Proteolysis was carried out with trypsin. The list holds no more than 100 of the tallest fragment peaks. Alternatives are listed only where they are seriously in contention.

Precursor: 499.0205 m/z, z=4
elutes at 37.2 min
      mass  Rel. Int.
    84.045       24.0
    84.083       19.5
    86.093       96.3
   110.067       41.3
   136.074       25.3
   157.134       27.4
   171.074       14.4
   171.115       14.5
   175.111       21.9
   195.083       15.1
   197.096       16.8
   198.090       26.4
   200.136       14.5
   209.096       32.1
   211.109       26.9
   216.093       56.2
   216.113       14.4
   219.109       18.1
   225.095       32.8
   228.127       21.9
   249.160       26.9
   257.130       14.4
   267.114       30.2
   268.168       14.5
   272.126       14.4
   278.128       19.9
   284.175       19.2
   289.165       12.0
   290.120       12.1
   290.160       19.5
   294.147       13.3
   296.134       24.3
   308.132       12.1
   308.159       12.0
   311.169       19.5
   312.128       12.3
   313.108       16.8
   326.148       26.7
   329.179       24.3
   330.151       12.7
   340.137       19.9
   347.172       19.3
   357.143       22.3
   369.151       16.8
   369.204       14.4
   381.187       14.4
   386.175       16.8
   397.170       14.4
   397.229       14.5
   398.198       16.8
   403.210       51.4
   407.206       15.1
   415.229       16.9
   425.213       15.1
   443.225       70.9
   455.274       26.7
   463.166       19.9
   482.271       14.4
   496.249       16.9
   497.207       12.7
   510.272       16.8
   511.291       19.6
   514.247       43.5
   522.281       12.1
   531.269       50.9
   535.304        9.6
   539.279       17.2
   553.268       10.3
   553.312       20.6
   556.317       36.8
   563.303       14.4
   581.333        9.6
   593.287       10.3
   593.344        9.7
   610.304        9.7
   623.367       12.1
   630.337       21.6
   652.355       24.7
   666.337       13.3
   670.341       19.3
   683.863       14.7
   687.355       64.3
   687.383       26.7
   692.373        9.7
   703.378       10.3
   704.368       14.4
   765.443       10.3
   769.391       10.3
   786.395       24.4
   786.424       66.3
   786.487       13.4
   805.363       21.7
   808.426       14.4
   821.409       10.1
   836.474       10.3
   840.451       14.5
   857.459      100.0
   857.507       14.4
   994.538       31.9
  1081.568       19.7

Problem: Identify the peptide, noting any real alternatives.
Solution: INTNIAALTSHAVGVQNNR (confidence 99%)

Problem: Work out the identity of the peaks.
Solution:
289.165  y2
403.210  y3
531.269  y4
630.337  y5
687.355  y6
786.424  y7
857.459  y8
994.538  y9
1081.568  y10
683.863  y13²⁺
228.127  b2
329.179  b3
443.225  b4
556.317  b5
272.126  y2-NH3
386.175  y3-NH3
514.247  y4-NH3
670.341  y6-NH3
769.391  y7-NH3
840.451  y8-NH3
211.109  b2-NH3
311.169  b3-H2O
425.213  b4-H2O
539.279  b5-NH3
610.304  b6-NH3
86.093  a1
200.136  a2
415.229  a4
171.115  internal-AV
225.095  internal-SH
278.128  internal-SHA-H2O
296.134  internal-SHA
308.132  internal-TSH-H2O
326.148  internal-TSH
84.045  imm(Q-NH3)

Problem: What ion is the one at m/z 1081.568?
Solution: It is y10 at m/z 1081.568: the last 10 residues (SHAVGVQNNR), charge 1+.

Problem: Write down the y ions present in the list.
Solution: y2, y3, y4, y5, y6, y7, y8, y9, y10 and y13.

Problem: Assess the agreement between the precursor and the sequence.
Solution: A theoretical m/z of 499.0198 puts the error at +1.4 ppm.